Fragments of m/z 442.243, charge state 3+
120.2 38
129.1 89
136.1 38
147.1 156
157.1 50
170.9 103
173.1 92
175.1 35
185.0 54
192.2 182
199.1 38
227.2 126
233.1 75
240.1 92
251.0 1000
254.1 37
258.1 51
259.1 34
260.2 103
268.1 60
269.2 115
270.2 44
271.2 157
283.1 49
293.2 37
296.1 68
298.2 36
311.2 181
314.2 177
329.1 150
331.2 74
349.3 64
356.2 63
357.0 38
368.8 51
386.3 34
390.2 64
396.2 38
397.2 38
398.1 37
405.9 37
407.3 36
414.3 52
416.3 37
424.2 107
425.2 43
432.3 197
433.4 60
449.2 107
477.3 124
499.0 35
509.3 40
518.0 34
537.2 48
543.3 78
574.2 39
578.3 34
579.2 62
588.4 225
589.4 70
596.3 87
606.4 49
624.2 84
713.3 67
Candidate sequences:
1) SPEYFIGVTAIK, 99%
Matched intensity: 31%; Cleavages seen: 9 of 11; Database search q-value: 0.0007; Measured neutral mass: 1323.707 Da; Order taken from the database: S1-P2, G7-V8
Assignments:
y1-H2O	129.1
imm. Y	136.1
y1	147.1
a2	157.1
b2	185.0
y2	260.2
b3	314.2
y3	331.2
y4-H2O	414.3
y4	432.3
y4 isotope	433.4
a4	449.2
b4	477.3
y6	588.4
y6 isotope	589.4
a5	596.3
b5	624.2

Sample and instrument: The biological material was derived from Arabidopsis thaliana. Recorded for this sample: treatment: CLE45 peptide; material: roots; dose: 20 nM; time: 3 h treatment; extract: anti-GFP immunoprecipitate, gel lane 15-250 kDa. Protein digestion was performed with trypsin. MS instrument: Orbitrap Fusion. Fragment masses are of low resolution, good to about 0.5 m/z.